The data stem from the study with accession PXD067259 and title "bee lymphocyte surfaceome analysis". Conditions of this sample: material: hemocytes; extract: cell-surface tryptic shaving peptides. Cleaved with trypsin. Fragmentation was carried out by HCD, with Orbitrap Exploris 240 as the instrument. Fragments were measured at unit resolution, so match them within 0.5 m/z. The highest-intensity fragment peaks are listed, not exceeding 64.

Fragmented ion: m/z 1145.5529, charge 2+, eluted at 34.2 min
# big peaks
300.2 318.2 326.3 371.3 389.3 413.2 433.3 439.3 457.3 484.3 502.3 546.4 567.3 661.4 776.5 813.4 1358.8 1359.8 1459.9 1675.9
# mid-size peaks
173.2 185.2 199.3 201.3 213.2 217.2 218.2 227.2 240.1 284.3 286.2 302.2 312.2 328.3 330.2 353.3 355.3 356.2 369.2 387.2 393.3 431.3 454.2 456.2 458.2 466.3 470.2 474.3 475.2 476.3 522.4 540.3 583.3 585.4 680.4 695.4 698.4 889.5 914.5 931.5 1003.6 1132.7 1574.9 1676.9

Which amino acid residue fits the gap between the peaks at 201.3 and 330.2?
The peaks are 128.9 apart, matching glutamate (E) with residue mass 129.0.

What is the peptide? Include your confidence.
  ISETALTDTPEENIDDISQAK 0.99

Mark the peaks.
173.2 a2+ | 201.3 b2+ | 302.2 a3+ | 312.2 b3-H2O+ | 328.3 y3-H2O+ | 330.2 b3+ | 431.3 b4+ | 433.3 y4+ | 474.3 a5+ | 484.3 b5-H2O+ | 502.3 b5+ | 546.4 y5+ | 661.4 y6+ | 698.4 b7-H2O+ | 776.5 y7+ | 889.5 y8+ | 914.5 b9-H2O+ | 1003.6 y9+ | 1132.7 y10+ | 1358.8 y12+ | 1359.8 y12+ 13C | 1459.9 y13+ | 1574.9 y14+ | 1675.9 y15+ | 1676.9 y15+ 13C

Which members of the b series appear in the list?
b2, b3, b4 and b5.